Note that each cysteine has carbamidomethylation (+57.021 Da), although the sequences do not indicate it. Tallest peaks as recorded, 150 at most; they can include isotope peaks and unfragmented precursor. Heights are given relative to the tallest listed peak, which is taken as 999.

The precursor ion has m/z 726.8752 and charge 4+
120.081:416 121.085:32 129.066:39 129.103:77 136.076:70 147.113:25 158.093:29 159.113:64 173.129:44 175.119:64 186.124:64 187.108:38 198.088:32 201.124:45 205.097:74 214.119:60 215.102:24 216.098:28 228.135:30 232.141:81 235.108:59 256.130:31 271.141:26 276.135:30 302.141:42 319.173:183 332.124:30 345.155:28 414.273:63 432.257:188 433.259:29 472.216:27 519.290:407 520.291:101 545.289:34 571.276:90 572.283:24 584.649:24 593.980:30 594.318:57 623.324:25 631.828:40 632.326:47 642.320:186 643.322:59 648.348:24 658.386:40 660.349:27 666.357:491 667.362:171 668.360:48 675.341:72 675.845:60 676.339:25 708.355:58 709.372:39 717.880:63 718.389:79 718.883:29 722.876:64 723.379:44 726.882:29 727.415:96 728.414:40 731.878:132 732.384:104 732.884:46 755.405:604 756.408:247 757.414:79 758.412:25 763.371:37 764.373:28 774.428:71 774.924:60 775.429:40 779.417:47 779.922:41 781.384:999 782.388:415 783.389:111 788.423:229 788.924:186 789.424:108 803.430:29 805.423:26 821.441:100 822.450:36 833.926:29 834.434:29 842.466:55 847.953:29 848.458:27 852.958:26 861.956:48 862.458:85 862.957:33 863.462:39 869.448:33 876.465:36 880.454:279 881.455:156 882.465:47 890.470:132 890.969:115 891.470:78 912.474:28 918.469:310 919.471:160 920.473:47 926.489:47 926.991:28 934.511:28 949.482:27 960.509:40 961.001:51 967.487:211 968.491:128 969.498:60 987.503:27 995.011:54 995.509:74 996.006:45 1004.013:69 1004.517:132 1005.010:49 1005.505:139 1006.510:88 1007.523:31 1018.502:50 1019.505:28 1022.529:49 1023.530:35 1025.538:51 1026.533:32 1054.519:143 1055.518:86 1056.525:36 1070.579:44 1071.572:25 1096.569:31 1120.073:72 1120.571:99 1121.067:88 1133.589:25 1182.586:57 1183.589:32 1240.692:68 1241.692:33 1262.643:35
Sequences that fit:
1. ADREVAIYSKESIIFGASSVDFSLSGR 0.99
Mods: none | Calculated mass: 2903.4665 Da | Precursor error: +1.8 ppm | Intensity explained: 81% | Protein match: Guanine nucleotide-binding protein subunit beta-5 (GNB5, O14775) | Organism: Homo sapiens | Observed mass: 2903.472 Da | Order not fixed by the main ion series: A1-E4, V5-A6
Explained peaks: imm F (120.081), imm F isotope (121.085), internal GA (129.066), imm Y (136.076), y1-NH3 (158.093), internal SV-CO (159.113), internal SI-CO (173.129), y1 (175.119), internal SV (187.108), internal GAS-H2O (198.088), internal SI (201.124), internal FG (205.097), internal VD (215.102), internal GAS (216.098), y2 (232.141), internal FS (235.108), internal FGA (276.135), y3 (319.173), y4 (432.257), y4 isotope (433.259), b4 (472.216), y5 (519.290), y5 isotope (520.291), b16+++ (593.980), b16+++ isotope (594.318), b11++ (631.828), b11++ isotope (632.326), b6 (642.320), b6 isotope (643.322), y6-H2O (648.348), y6 (666.357), y6 isotope (667.362), y6 2nd isotope (668.360), b12++ (675.341), b12++ isotope (675.845), b13-H2O++ (722.876), b13-H2O++ isotope (723.379), a7 (727.415), a7 isotope (728.414), b13++ (731.878), b13++ isotope (732.384), b13++ 2nd isotope (732.884), b7 (755.405), b7 isotope (756.408), b7 2nd isotope (757.414), b7 3rd isotope (758.412), y7-H2O (763.371), y7-H2O isotope (764.373), b14-H2O++ (779.417), b14-H2O++ isotope (779.922), y7 (781.384), y7 isotope (782.388), y7 2nd isotope (783.389), b14++ (788.423), b14++ isotope (788.924), b14++ 2nd isotope (789.424), b15-H2O++ (852.958), b15++ (861.956), b15++ isotope (862.458), b15++ 2nd isotope (862.957), b15++ 3rd isotope (863.462), y8 (880.454), y8 isotope (881.455), y8 2nd isotope (882.465), b16++ (890.470), b16++ isotope (890.969), b16++ 2nd isotope (891.470), b8 (918.469), b8 isotope (919.471), b8 2nd isotope (920.473), y9-H2O (949.482), b18-H2O++ (960.509), b18-NH3++ (961.001), y9 (967.487), y9 isotope (968.491), y9 2nd isotope (969.498), b19-H2O++ (1004.013), b19-NH3++ (1004.517), b19-NH3++ isotope (1005.010), b9 (1005.505), b9 isotope (1006.510), y10 (1054.519), y10 isotope (1055.518), y10 2nd isotope (1056.525), b21++ (1120.073), b21++ isotope (1120.571), b21++ 2nd isotope (1121.067), b10 (1133.589), y12 (1182.586), y12 isotope (1183.589), b11 (1262.643)

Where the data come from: Organism of origin: Homo sapiens. Digestion: trypsin. Fragmentation method: HCD.